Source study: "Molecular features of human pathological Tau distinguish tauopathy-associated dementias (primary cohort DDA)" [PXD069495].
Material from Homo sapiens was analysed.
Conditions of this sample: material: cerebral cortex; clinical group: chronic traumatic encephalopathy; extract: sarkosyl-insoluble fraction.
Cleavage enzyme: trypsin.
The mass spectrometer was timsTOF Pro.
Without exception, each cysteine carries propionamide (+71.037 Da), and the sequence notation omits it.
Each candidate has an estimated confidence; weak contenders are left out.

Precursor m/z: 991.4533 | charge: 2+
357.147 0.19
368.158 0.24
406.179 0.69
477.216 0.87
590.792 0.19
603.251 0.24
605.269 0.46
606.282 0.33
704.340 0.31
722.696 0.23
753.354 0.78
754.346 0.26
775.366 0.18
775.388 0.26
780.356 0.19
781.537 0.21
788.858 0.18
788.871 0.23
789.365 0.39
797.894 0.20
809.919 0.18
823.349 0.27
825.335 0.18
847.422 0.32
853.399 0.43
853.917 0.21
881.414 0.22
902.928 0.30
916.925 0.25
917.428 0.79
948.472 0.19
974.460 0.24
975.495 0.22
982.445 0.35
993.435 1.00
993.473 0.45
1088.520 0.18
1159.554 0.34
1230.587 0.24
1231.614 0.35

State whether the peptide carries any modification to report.
Yes, as follows: oxidation on M13.

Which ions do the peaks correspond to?
406.179 y4 | 477.216 y5 | 605.269 y7 | 704.340 b6 | 753.354 b15++ | 775.388 b7 | 780.356 b16-NH3++ | 788.871 b16++ | 823.349 y9 | 881.414 b18++ | 916.925 b19++ | 982.445 precursor-H2O++ | 1088.520 b10 | 1159.554 b11 | 1230.587 b12

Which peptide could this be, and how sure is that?
NPHVQQAAQNAAM(ox)GAAQGAM
Conf.: 0.99
Close rivals: nothing close

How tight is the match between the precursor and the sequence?
Calculated m/z: 991.4520; error: +1.3 ppm.